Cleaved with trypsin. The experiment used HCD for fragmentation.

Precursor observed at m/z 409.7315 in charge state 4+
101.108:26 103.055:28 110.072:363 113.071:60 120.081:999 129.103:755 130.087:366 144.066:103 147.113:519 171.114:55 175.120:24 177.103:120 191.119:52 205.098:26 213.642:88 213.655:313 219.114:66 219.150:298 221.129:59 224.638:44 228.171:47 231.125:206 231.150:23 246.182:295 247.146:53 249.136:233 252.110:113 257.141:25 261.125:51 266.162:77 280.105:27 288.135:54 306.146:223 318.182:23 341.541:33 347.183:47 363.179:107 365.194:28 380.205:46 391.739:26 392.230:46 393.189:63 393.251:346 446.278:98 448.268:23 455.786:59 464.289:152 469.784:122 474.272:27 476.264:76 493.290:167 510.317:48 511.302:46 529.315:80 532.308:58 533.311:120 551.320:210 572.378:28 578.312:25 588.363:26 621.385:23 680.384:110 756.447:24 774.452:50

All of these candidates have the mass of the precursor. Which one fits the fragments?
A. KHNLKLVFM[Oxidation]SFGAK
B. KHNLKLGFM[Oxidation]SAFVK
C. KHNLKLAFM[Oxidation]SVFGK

Best fit: B
Matched b and y ions: 6 for A, 11 for B and 6 for C.

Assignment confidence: very strong
Explained peaks:
y1 +K: 147.11
y2 +V: 246.18
y3 +F: 393.25
y4 +A: 464.29
y5 +S: 551.32
b2 +KH: 266.16
b3 +N: 380.21
b4 +L: 493.29
b4 2+: 247.15
b5 +K: 621.39
b8 2+ +LGF: 469.78
y1-H2O: 129.10
y1-NH3: 130.09
y2-H2O: 228.17
y4-H2O: 446.28
y5-H2O: 533.31
b2-NH3: 249.14
b3-NH3: 363.18
b4-NH3: 476.26
a1: 101.11
internal-LG: 171.11
internal-GF-CO: 177.10
internal-AF-CO: 191.12
internal-GF: 205.10
internal-AF: 219.11
internal-HN: 252.11
internal-SAF-H2O: 288.14
internal-SAF: 306.15
internal-LGF: 318.18
internal-HNL: 365.19
Imm-H: 110.07
Imm-F: 120.08